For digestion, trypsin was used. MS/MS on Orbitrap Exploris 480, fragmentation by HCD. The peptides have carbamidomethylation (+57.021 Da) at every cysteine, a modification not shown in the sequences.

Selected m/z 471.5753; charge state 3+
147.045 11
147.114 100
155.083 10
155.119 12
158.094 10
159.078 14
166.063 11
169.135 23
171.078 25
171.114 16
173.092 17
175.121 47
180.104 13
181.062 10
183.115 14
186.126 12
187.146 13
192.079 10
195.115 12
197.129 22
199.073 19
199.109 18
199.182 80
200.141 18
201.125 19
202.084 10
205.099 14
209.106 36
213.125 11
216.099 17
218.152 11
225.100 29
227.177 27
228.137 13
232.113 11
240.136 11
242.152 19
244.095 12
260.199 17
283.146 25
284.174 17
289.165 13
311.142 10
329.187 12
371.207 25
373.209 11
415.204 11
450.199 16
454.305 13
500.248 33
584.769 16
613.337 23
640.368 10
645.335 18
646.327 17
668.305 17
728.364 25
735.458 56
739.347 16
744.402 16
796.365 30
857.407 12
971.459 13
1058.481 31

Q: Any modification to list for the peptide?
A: No reportable modification.

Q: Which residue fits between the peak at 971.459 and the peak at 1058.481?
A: The interval measures 87.022 and matches serine (S), residue mass 87.032.

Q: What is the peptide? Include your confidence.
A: ILQSNEDIESHK 99%

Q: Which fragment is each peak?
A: 147.114 y1; 284.174 y2; 371.207 y3; 500.248 y4; 613.337 y5; 728.364 y6; 857.407 y7; 971.459 y8; 1058.481 y9; 227.177 b2; 584.769 y10-H2O(2+); 199.182 a2; 329.187 int. LQS

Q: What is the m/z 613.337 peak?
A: m/z 613.337: y5, the last 5 residues (IESHK), charge 1+.